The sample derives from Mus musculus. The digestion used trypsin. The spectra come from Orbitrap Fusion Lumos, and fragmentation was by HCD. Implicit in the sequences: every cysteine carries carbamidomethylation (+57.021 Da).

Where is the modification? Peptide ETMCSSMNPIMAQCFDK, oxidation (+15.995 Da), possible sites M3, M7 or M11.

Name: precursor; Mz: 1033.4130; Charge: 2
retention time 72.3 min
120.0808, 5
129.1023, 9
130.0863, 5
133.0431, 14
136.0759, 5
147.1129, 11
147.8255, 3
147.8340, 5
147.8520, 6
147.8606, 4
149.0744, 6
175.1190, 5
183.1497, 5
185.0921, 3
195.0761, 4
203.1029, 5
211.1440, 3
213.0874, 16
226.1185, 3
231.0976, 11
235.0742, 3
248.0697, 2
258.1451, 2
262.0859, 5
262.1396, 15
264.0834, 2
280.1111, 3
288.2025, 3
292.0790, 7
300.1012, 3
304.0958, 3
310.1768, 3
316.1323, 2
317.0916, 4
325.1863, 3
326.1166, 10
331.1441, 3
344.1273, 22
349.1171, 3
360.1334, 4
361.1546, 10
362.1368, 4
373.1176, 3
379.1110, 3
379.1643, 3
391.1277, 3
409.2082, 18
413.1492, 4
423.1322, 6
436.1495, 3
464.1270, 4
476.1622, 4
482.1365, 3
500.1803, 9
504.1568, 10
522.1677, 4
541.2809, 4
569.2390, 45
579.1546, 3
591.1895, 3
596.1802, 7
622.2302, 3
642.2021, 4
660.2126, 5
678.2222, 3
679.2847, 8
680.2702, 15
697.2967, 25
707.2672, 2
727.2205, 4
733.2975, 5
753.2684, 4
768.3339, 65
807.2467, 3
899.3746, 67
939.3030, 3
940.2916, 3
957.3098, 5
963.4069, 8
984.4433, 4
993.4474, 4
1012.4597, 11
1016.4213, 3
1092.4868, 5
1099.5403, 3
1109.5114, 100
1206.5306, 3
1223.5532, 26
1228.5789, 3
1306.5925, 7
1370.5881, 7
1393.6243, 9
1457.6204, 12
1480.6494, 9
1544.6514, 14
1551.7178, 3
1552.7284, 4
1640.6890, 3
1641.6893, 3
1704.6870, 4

y11 at 1370.5881, y12 at 1457.6204 and y13 at 1544.6514: consistent with M7, not with M3. y7 at 899.3746, y9 at 1109.5114 and y10 at 1223.5532 will fit M7 but will not fit M11. Site: M7. Peptide: ETMCSSM[+15.9949]NPIMAQCFDK.

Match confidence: 99%
Peaks accounted for: imm. F (120.0808), y1-18 (129.1023), y1-17 (130.0863), imm. C(cam) (133.0431), y1 (147.1129), internal-PI-28 (183.1497), a2 (203.1029), internal-PI (211.1440), b2-18 (213.0874), b2 (231.0976), internal-SM[+15.9949] (235.0742), internal-CS (248.0697), internal-M[+15.9949]N (262.0859), y2 (262.1396), internal-MC-28 (264.0834), internal-MC (292.0790), internal-NPI (325.1863), internal-MAQ (331.1441), b3-18 (344.1273), internal-SM[+15.9949]N (349.1171), internal-AQC (360.1334), b3 (362.1368), internal-MCS (379.1110), y3 (409.2082), internal-CFD (423.1322), internal-SSM[+15.9949]N (436.1495), internal-CSSM[+15.9949] (482.1365), b4-18 (504.1568), b4 (522.1677), internal-PIMAQ (541.2809), y4 (569.2390), b5-18 (591.1895), b6-18 (678.2222), y5-18 (679.2847), y5-17 (680.2702), y5 (697.2967), y6 (768.3339), y7 (899.3746), b8-18 (939.3030), b8-17 (940.2916), b8 (957.3098), y8 (1012.4597), y9-17 (1092.4868), y9 (1109.5114), y10-17 (1206.5306), y10 (1223.5532), y11-64 (1306.5925), y11 (1370.5881), y12-64 (1393.6243), y12 (1457.6204), y13-64 (1480.6494), y13 (1544.6514), y14-64 (1640.6890), y14-64 M+1 (1641.6893), y14 (1704.6870)